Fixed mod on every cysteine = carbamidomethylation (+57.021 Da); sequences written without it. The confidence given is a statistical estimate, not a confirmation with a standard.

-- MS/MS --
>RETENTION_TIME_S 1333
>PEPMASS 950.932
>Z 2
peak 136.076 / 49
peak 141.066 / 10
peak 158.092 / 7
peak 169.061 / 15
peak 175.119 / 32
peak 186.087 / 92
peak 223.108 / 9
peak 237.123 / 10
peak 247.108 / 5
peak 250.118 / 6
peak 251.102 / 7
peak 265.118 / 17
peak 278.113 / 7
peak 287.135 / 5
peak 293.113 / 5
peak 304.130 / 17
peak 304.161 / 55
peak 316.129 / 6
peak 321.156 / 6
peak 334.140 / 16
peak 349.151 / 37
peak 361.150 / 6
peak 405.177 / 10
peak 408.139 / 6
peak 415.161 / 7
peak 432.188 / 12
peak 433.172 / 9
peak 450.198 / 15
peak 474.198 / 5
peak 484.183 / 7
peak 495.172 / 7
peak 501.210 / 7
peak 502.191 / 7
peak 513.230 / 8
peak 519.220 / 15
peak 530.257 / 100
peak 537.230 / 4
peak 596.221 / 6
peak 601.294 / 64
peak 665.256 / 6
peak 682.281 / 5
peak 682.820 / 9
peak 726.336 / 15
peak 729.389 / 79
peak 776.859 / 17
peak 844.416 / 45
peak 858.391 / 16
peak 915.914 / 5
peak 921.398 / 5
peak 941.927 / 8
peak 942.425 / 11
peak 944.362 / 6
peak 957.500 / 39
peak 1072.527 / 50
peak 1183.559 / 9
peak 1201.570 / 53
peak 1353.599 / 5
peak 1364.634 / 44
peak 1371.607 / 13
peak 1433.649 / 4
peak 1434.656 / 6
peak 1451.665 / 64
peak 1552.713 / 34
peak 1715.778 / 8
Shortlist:
#1 ANYTSYEN(deam)IDKAPEER [99%]
Elemental formula: C81H121N21O32
Bond coverage: 13 of 15
Residues whose order the peaks leave open: A1-N2, P13-E14
Fragment annotation:
175.119 → y1
304.161 → y2
530.257 → y4
601.294 → y5
729.389 → y6
844.416 → y7
957.500 → y8
1072.527 → y9
1201.570 → y10
1364.634 → y11
682.820 → y11(2+)
1451.665 → y12
726.336 → y12(2+)
1552.713 → y13
776.859 → y13(2+)
1715.778 → y14
858.391 → y14(2+)
186.087 → b2
349.151 → b3
450.198 → b4
537.230 → b5
944.362 → b8
1371.607 → b12
287.135 → y2-17
513.230 → y4-17
1183.559 → y10-18
1433.649 → y12-18
169.061 → b2-17
432.188 → b4-18
433.172 → b4-17
519.220 → b5-18
682.281 → b6-18
1353.599 → b12-18
158.092 → a2
321.156 → a3
941.927 → precursor-18(2+)
942.425 → precursor-17(2+)
223.108 → SY-28 internal
237.123 → YT-28 internal
247.108 → YT-18 internal
250.118 → NY-28 internal
251.102 → SY internal
265.118 → YT internal
278.113 → NY internal
293.113 → YE internal
408.139 → YEN(deam) internal
495.172 → SYEN(deam) internal
136.076 → imm. Y
1434.656 → y12-18 13C

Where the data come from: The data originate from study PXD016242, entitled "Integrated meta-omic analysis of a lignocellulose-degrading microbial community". Recorded for this sample: organism: SEM1b microbial consortium (Ruminiclostridium thermocellum, Coprothermobacter proteolyticus, Methanothermobacter thermautotrophicus and others); material: cells from culture; medium: spruce cellulose medium; time: 23 h. Digestion of the proteins employed trypsin. The measurements used Q Exactive as the mass spectrometer and HCD for fragmentation.